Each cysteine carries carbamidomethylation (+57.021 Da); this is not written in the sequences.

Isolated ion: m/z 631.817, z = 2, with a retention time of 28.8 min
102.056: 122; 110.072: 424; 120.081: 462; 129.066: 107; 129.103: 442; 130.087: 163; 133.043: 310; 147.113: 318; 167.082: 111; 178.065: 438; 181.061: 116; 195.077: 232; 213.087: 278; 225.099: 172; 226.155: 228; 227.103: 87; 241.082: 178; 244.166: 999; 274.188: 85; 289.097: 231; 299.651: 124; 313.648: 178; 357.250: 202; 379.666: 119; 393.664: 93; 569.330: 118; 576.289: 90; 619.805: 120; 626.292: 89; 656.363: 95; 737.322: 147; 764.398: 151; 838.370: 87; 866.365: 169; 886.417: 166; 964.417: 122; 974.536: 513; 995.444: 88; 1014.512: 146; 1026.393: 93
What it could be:
#1 CQPLGQTSLMK: more likely than not, 65%
Annotated peaks:
  147.113 y1
  764.398 y7
  974.536 y9
  289.097 b2
  129.103 y1-H2O
  130.087 y1-NH3
  133.043 a1

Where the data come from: The proteins were cleaved with trypsin. MS/MS acquired on Q Exactive HF-X.